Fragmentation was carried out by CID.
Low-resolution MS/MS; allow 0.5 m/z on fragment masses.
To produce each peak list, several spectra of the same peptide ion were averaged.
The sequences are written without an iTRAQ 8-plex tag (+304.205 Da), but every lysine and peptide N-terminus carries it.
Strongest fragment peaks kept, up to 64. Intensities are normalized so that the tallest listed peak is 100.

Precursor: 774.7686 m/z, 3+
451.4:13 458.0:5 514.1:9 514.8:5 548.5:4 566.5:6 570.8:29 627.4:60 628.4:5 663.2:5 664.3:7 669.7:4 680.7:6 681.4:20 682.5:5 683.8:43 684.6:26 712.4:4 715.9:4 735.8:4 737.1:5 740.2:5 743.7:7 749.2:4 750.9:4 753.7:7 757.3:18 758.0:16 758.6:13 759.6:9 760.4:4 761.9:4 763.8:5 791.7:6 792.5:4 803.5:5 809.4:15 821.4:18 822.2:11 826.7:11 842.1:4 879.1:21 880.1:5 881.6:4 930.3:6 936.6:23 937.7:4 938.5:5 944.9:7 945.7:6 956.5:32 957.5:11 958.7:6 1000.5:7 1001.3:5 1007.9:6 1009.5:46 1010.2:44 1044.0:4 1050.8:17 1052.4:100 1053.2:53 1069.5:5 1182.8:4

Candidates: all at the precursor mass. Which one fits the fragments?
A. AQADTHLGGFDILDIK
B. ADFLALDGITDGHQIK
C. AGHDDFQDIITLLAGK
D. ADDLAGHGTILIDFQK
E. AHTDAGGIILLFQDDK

E, namely AHTDAGGIILLFQDDK.

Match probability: 0.98
Ions assigned:
- 451.4: y1
- 514.1: b8^2
- 566.5: y2
- 570.8: b9^2
- 627.4: b10^2
- 681.4: y3
- 682.5: y3+i
- 683.8: b11^2
- 757.3: b12^2
- 761.9: y11^2
- 809.4: y4
- 821.4: b13^2
- 879.1: b14^2
- 936.6: b15^2
- 938.5: y5-H2O
- 956.5: y5
- 957.5: y5+i
- 1009.5: b8-H2O
- 1069.5: y6